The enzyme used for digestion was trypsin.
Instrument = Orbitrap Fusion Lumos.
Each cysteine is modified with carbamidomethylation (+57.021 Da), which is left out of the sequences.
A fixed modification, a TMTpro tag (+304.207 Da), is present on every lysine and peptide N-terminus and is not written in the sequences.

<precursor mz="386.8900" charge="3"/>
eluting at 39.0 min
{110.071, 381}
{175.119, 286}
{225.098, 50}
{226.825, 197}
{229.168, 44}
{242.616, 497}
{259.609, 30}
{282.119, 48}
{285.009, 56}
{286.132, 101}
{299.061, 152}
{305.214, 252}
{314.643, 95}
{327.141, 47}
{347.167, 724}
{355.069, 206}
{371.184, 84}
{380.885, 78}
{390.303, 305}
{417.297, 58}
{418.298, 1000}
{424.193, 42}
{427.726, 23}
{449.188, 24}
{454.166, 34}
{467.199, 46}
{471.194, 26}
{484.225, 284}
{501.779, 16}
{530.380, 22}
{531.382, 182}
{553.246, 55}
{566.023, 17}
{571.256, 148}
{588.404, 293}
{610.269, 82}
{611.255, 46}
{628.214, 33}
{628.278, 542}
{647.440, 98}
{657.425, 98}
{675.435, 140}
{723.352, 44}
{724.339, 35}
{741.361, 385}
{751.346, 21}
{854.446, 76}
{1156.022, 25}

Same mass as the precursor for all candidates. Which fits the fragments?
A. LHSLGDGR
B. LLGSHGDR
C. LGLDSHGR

B. Ion matches (b and y): 5 for A, 14 for B and 7 for C.

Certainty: 99%
Peak annotations: 418.30 (b1), 347.17 (y3), 628.28 (y6), 242.62 (y4++), 741.36 (y7), 110.07 (Imm-H), 390.30 (a1), 588.40 (b3), 175.12 (y1), 484.23 (y4), 305.21 (tag ion), 531.38 (b2), 571.26 (y5), 675.44 (b4), 286.13 (y5++), 647.44 (a4), 657.43 (b4-H2O), 314.64 (y6++), 371.18 (y7++), 610.27 (y6-H2O), 380.89 (parent-H2O+++), 553.25 (y5-H2O), 225.10 (internal SH), 282.12 (internal GSH), 611.26 (y6-NH3), 467.20 (y4-NH3), 723.35 (y7-H2O), 724.34 (y7-NH3)